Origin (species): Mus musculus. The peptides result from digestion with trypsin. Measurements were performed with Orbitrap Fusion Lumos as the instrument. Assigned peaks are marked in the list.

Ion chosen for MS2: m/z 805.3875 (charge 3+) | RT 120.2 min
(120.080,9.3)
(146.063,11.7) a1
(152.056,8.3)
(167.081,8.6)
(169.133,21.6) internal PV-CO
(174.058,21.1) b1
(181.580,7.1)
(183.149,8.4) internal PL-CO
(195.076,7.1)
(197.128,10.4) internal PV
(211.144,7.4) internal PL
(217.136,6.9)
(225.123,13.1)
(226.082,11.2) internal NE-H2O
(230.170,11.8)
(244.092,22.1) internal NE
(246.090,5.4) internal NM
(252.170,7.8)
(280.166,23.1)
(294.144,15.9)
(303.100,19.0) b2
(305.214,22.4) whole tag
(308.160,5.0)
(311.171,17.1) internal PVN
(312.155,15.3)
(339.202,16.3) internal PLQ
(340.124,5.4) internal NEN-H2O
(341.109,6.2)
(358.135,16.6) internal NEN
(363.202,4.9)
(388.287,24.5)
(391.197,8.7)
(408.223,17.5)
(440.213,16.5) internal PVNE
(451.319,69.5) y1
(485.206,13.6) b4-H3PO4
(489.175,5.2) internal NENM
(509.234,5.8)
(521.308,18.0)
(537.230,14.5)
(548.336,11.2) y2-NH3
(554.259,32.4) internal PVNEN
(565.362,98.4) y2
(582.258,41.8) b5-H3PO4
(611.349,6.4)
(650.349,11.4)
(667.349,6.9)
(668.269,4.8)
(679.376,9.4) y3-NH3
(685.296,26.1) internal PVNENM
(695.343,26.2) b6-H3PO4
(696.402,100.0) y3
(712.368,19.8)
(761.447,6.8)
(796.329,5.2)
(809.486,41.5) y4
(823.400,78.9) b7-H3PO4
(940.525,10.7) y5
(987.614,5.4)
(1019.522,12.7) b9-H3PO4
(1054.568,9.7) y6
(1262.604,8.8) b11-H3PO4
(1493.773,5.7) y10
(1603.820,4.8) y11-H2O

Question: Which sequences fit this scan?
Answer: (ac)-MELS(ph)PLQPVNENMLMNK(tmtpro)
Certainty: near certain

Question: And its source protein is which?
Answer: DNA topoisomerase 2-alpha (Top2a, Q01320), residues 1 to 17.

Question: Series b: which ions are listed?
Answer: b1 and b2.